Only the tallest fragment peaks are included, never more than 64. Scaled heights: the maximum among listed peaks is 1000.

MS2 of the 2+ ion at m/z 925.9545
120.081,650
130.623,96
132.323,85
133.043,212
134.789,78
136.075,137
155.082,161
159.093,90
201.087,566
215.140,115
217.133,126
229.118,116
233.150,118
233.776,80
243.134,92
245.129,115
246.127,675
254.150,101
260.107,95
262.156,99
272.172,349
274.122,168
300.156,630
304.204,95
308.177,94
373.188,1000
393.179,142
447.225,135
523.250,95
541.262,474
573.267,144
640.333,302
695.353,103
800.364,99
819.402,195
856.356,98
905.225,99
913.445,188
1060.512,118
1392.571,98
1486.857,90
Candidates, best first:
#1 EAVFPFQPGSVAEVC(cam)IT - 0.90
Modifications: carbamidomethylation on C15; Calculated monoisotopic mass: 1849.8920 Da; Matched intensity: 51%; Bonds covered: 7 of 16; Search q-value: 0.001; Protein match: Galectin-1 (LGALS1, P09382); Protein positions: 75-91; Order taken from the database: E1-A2, P5-Q7, P8-S10, V11-V14, I16-T17
Labelled peaks:
233.150 y2
393.179 y3
201.087 b2
300.156 b3
447.225 b4
819.402 b7
1060.512 b10
215.140 y2-H2O
373.188 PFQ internal
541.262 PGSVAE internal
120.081 immonium F
133.043 immonium C(cam)

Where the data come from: Sample: Homo sapiens. Cleaved with trypsin. Setup: Q Exactive HF, HCD.